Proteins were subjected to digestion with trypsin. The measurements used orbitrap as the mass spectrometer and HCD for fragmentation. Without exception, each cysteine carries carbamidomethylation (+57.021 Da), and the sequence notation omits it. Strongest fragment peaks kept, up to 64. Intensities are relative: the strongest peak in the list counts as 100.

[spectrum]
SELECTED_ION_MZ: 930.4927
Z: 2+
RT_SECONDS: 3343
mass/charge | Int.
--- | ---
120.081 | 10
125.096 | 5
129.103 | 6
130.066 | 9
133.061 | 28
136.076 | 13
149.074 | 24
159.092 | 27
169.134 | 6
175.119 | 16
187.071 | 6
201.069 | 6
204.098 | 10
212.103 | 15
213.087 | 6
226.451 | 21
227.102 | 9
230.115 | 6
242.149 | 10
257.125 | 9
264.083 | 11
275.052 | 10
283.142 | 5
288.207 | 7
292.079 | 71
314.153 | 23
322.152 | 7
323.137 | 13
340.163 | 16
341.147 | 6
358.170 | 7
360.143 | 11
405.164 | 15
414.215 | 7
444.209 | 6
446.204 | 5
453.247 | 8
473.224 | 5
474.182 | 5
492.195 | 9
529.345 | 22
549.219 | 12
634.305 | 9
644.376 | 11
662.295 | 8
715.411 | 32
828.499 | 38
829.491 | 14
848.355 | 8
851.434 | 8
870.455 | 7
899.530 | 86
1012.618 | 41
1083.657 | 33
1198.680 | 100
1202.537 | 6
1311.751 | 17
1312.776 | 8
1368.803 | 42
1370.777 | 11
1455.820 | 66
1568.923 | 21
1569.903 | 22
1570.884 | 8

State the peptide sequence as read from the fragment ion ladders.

Precursor record: m/z 930.4927 | charge 2+ | neutral mass 1858.971 Da.

With water plus a proton (19.018) as the starting point, the y ladder from the C-terminus reads:
y1 175.119: +156.101 = R
y2 288.207: +113.088 = L/I
y4 529.345: +241.138 = a gap that may be L/I + Q (this step gives no order)
y5 644.376: +115.031 = D
y6 715.411: +71.035 = A
y7 828.499: +113.088 = L/I
y8 899.530: +71.031 = A
y9 1012.618: +113.088 = L/I
y10 1083.657: +71.039 = A
y11 1198.680: +115.023 = D
y12 1311.751: +113.071 = L/I
y14 1455.820: +144.069 = a gap that may be G + S (this step gives no order)
y15 1568.923: +113.103 = L/I
Delta mass, final y ion to intact peptide (MH+): 291.06 = a gap that may be C(+57.02) + M (this step gives no order)

b series from the N-terminal end, starting value H+ (1.007):
b2 292.079: +291.072 = a gap that may be C(+57.02) + M (this step gives no order)
b3 405.164: +113.085 = L/I
b4 492.195: +87.031 = S
b5 549.219: +57.024 = G
b6 662.295: +113.076 = L/I
b? 848.355: +186.060 = a gap that may be W, or A + D, or E + G (this step gives no order)

Result: [gap 291.072]LSGLDALALAD[gap 241.138]LR, incomplete where a mass is shown. L = Leu or Ile.

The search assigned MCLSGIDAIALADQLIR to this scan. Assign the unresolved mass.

The gap of 291.072 is MC[+57.0215], calculated 291.071.
The gap of 241.138 is QL, calculated 241.143.
The peptide's calculated mass is 1858.964 Da.

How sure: 99%
Identified fragments: y1 = 175.119 | DA internal = 187.071 | QL internal = 242.149 | a2 = 264.083 | y2 = 288.207 | b2 = 292.079 | b3 = 405.164 | b4-H2O = 474.182 | b4 = 492.195 | y4 = 529.345 | b5 = 549.219 | a6 = 634.305 | y5 = 644.376 | b6 = 662.295 | y6 = 715.411 | y7 = 828.499 | b8 = 848.355 | y8 = 899.530 | y9 = 1012.618 | y10 = 1083.657 | y11 = 1198.680 | y12 = 1311.751 | y13 = 1368.803 | y14 = 1455.820 | y15 = 1568.923